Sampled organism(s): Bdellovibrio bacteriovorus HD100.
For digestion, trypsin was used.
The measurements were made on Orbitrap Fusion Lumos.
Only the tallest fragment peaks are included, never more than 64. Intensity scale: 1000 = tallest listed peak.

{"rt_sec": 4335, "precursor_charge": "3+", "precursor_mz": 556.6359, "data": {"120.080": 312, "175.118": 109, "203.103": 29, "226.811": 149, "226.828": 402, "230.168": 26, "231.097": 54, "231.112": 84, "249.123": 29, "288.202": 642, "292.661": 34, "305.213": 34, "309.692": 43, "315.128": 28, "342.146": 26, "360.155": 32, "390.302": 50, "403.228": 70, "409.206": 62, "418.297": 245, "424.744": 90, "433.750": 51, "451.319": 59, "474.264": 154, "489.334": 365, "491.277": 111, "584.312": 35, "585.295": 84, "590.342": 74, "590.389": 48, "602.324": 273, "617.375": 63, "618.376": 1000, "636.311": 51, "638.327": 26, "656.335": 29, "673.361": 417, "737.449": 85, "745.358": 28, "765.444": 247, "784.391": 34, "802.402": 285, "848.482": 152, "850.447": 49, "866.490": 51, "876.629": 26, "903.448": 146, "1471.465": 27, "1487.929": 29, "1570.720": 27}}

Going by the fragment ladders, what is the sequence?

The precursor ion (m/z 556.6359, charge 3+) has a neutral mass of 1666.886 Da.

The y-ion series, read from the C-terminus, with a start of 19.018 (water plus a proton):
y1 175.118: +156.100 = R
y2 288.202: +113.084 = L/I
y3 403.228: +115.026 = D
y4 474.264: +71.036 = A
y5 602.324: +128.060 = Q
y6 673.361: +71.037 = A
y7 802.402: +129.041 = E
y8 903.448: +101.046 = T
From the final y ion to the whole peptide (MH+): 764.45 = a gap, left open

The b series is read from the N-terminus and starts from a proton (1.007):
b1 418.297: +417.290 = L/I with the terminal +304.21
b2 489.334: +71.037 = A
b3 618.376: +129.042 = E
b4 765.444: +147.068 = F
b5 866.490: +101.046 = T

With a calculated mass of 1666.885 Da, (+304.21)-LAEFTEAQADLR is the matched peptide. Telling L from I takes more than these masses.

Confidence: near certain, 99%
Fragment assignments: F immonium at 120.080; y(1) at 175.118; internal TE-28 at 203.103; internal TE at 231.097; internal FT-18 at 231.112; internal FT at 249.123; y(2) at 288.202; y(5)-18(2+) at 292.661; cleaved tag at 305.213; internal QAD at 315.128; a(1) at 390.302; y(3) at 403.228; b(1) at 418.297; y(4) at 474.264; b(2) at 489.334; y(5)-18 at 584.312; y(5)-17 at 585.295; y(5) at 602.324; b(3) at 618.376; y(6)-17 at 656.335; y(6) at 673.361; a(4) at 737.449; b(4) at 765.444; y(7)-18 at 784.391; y(7) at 802.402; b(5)-18 at 848.482; b(5) at 866.490; y(8) at 903.448